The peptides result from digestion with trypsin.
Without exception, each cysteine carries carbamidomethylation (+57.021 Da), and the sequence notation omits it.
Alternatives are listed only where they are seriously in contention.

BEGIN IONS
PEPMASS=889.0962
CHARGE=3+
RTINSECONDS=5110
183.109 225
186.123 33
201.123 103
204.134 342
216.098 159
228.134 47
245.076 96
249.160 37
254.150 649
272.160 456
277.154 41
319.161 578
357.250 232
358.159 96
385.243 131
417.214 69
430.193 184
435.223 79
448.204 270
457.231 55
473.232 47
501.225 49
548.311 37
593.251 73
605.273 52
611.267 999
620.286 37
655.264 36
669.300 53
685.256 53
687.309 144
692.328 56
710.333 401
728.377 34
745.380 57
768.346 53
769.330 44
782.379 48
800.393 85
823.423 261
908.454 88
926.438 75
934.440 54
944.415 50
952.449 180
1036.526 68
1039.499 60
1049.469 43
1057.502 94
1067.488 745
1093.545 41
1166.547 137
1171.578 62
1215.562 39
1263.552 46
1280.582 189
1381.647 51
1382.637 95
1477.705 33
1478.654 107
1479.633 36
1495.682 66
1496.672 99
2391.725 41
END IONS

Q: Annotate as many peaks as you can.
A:
| m/z | ion |
|---|---|
| 186.123 | y2-H2O |
| 201.123 | b2 |
| 204.134 | y2 |
| 216.098 | int NT |
| 228.134 | int LN |
| 245.076 | int DE |
| 249.160 | int IY-CO |
| 254.150 | b3-H2O |
| 272.160 | b3 |
| 277.154 | int IY |
| 319.161 | y3 |
| 357.250 | a4 |
| 358.159 | int DEL |
| 385.243 | b4 |
| 430.193 | y4-H2O |
| 435.223 | int SAIY |
| 448.204 | y4 |
| 457.231 | int VDEL |
| 548.311 | b5 |
| 593.251 | y5-H2O |
| 611.267 | y5 |
| 692.328 | y6-H2O |
| 710.333 | y6 |
| 745.380 | b8-H2O |
| 823.423 | y7 |
| 908.454 | b9-H2O |
| 1039.499 | b10-H2O |
| 1049.469 | y9-H2O |
| 1057.502 | b10 |
| 1067.488 | y9 |
| 1166.547 | y10 |
| 1381.647 | y12 |
| 1478.654 | y13-NH3 |
| 1495.682 | y13 |

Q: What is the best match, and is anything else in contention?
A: LSAIYGGTYMLNTNVDELVYEN(deam)GK
Est. probability: 99%

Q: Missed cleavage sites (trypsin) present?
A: Missed sites: 0.